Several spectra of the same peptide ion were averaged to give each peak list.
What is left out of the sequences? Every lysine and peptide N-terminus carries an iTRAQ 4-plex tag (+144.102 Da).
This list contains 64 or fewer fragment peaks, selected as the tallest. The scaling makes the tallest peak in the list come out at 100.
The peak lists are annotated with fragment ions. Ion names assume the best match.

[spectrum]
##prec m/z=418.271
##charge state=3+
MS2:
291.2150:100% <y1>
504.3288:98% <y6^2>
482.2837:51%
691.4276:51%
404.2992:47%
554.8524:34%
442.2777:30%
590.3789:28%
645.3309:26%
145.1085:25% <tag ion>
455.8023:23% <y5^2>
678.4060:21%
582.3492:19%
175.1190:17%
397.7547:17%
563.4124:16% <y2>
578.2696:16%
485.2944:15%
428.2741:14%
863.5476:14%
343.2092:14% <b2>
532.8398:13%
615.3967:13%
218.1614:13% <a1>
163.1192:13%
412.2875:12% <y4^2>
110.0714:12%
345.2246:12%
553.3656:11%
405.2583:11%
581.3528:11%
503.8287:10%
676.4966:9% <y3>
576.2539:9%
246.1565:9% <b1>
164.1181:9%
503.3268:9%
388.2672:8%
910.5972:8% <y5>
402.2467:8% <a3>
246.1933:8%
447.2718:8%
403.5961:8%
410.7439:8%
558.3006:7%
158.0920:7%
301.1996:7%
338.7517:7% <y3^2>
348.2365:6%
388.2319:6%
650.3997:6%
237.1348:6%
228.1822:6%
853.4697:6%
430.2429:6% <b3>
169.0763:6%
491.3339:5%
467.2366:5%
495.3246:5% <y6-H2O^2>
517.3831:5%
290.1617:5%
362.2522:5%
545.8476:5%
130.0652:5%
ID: TPSFLKK [99%]
Mods: only the fixed ones
Explained intensity: 34%
Residues the ladder does not order: none

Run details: The sample was obtained from Plasmodium falciparum. Fragmentation mode: HCD.